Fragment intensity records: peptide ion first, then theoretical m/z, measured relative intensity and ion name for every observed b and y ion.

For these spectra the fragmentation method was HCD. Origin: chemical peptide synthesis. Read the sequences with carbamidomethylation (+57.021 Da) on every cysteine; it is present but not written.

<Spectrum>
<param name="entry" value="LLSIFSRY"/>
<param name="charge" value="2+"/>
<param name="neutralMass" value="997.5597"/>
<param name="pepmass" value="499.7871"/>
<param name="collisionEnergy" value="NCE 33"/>
<mz>182.081 227.175 314.207 338.182 425.214 572.283 685.367 772.399 885.483</mz>
<rel_int>1 15 5 1 7 32 12 100 12</rel_int>
<annotation>"y1" "b2" "b3" "y2" "y3" "y4" "y5" "y6" "y7"</annotation>
</Spectrum>

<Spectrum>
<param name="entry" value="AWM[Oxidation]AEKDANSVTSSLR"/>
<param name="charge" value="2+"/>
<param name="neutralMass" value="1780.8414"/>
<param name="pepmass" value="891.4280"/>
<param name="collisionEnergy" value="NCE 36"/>
<mz>175.119 258.124 288.203 375.235 405.159 462.267 476.196 563.315 589.312 662.383 689.352 749.415 762.870 863.458 934.495 1049.522 1177.617 1306.660 1377.697</mz>
<rel_int>35 43 4 4 28 16 4 32 13 17 4 21 4 29 82 100 54 23 25</rel_int>
<annotation>"y1" "b2" "y2" "y3" "b3" "y4" "b4" "y5" "y11^2" "y6" "y13^2" "y7" "y14^2" "y8" "y9" "y10" "y11" "y12" "y13"</annotation>
</Spectrum>

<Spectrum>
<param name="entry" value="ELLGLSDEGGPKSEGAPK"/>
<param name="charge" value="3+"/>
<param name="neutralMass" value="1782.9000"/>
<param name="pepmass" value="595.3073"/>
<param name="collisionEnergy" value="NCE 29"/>
<mz>147.113 243.134 244.166 356.218 372.224 413.239 464.248 528.770 586.283 588.299 629.799 686.341 714.852 771.394 813.446 870.468 927.489 1056.532 1171.559 1258.591</mz>
<rel_int>2 23 17 2 4 2 4 9 10 3 73 23 100 46 2 1 4 1 1 1</rel_int>
<annotation>"y1" "b2" "y2" "b3" "y4" "b4" "y10^2" "y11^2" "y12^2" "y6" "y13^2" "y14^2" "y15^2" "y16^2" "y8" "y9" "y10" "y11" "y12" "y13"</annotation>
</Spectrum>

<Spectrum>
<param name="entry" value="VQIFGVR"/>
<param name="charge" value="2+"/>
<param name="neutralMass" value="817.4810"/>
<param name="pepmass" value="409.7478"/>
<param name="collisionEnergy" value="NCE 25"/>
<mz>175.119 228.134 239.642 331.209 341.218 360.214 478.277 591.361 719.420</mz>
<rel_int>4 52 3 11 4 2 38 100 12</rel_int>
<annotation>"y1" "b2" "y4^2" "y3" "b3" "y6^2" "y4" "y5" "y6"</annotation>
</Spectrum>

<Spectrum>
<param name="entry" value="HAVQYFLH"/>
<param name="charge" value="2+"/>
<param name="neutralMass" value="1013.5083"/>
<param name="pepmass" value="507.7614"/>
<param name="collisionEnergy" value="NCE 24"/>
<mz>156.077 209.103 269.161 308.172 416.229 436.230 579.293 599.294 707.351 746.362 806.420 859.446 877.457</mz>
<rel_int>100 53 18 11 5 6 8 15 11 30 52 73 31</rel_int>
<annotation>"y1" "b2" "y2" "b3" "y3" "b4" "y4" "b5" "y5" "b6" "y6" "b7" "y7"</annotation>
</Spectrum>

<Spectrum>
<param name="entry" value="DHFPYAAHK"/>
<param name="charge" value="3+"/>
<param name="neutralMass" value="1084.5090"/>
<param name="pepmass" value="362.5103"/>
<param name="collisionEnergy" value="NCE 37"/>
<mz>142.589 147.113 178.108 213.627 253.093 284.172 355.209 400.162 426.246 497.214 589.309 686.362</mz>
<rel_int>2 16 2 1 100 58 24 36 30 11 6 2</rel_int>
<annotation>"y2^2" "y1" "y3^2" "y4^2" "b2" "y2" "y3" "b3" "y4" "b4" "y5" "y6"</annotation>
</Spectrum>